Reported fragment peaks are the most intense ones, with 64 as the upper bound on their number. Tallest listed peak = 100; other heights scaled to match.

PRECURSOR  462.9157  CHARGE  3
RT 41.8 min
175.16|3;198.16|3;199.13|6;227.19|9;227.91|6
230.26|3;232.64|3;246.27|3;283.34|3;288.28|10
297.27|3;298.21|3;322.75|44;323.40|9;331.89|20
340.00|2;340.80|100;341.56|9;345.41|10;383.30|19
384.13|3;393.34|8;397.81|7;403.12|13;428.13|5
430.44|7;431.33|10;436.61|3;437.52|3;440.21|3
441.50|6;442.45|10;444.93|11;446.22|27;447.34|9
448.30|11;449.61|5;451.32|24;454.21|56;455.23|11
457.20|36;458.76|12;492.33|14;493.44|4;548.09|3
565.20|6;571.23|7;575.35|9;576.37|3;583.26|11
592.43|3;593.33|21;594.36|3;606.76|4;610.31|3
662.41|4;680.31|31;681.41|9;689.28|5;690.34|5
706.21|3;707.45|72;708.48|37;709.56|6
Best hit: [+229.1629]-YVTNPEAHAR
Match confidence: secure
PTMs: a TMT 6/10/11-plex tag on the N-terminus | Elemental formula: C58[13C]4H96N17[15N]O18 | Calculated monoisotopic mass: 1385.7255 Da | Error: -0.1 ppm | Explained intensity: 60% | Cleavages seen: 9 of 9 | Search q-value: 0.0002 | Protein match: Uncharacterized protein (PAPYR_10025, A0ABQ8U6V1) | Location: 42-51 | Organism: Paratrimastix pyriformis
Marked peaks: 175.16 (y1), 246.27 (y2), 383.30 (y3), 454.21 (y4), 583.26 (y5), 680.31 (y6), 340.80 (y6++), 397.81 (y7++), 448.30 (y8++), 393.34 (b1), 492.33 (b2), 593.33 (b3), 707.45 (b4), 571.23 (b8++), 606.76 (b9++), 575.35 (b3-H2O), 690.34 (b4-NH3), 457.20 (parent-H2O+++), 384.13 (y3 13C), 455.23 (y4 13C), 493.44 (b2 13C), 576.37 (b3-H2O 13C), 594.36 (b3 13C), 681.41 (y6 13C), 708.48 (b4 13C)

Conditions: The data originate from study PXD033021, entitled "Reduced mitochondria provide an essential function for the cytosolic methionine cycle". Species of origin: Paratrimastix pyriformis. Sample conditions: material: cells; tmt channels: differential centrifugation subcellular fractions (LOPIT). Protease: trypsin. The peptide ions were fragmented by CID; the mass spectrometer was Orbitrap Fusion. Fragments were measured at unit resolution, so match them within 0.5 m/z.